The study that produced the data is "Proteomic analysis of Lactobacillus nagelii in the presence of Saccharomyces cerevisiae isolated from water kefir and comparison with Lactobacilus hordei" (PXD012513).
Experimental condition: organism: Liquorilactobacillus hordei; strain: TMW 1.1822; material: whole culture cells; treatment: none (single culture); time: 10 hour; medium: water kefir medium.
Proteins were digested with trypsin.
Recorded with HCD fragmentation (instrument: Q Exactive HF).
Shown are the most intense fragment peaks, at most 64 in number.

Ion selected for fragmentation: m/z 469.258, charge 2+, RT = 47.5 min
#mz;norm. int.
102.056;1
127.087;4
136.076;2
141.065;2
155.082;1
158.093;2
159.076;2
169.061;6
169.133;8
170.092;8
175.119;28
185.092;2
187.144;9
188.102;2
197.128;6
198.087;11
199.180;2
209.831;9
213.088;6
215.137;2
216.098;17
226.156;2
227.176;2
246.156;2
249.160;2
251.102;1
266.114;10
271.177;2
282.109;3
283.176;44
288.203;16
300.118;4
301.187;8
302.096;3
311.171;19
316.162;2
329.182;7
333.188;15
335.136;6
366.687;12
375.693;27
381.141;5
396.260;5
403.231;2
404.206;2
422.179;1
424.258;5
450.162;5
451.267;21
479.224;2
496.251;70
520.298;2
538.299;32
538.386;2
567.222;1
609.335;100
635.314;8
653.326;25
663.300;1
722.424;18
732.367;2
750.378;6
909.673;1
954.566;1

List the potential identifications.
1) GGTILYSAR (prob. 0.99)

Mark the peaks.
ion	m/z
y5	609.335
y4	496.251
y1	175.119
b4-H2O	311.171
y6	722.424
b3	216.098
y3	333.188
b3-H2O	198.087
internal-TI-CO	187.144
a4	301.187
b4	329.182
internal-TI-H2O	197.128
b5-H2O	424.258
y1-NH3	158.093
y3-NH3	316.162
internal-IL	227.176
internal-GT-H2O	141.065
internal-IL-CO	199.180
immonium Y	136.076
y4-NH3	479.224
internal-GT	159.076
y7-H2O²⁺	403.231
y2	246.156
internal-TI	215.137
a3	188.102
internal-YS	251.102
Likely also present: EGPDSYLR, charge 2, m/z 468.72; its peaks: y2 288.203, y3 451.267, y4 538.299, y5 653.326, y6 750.378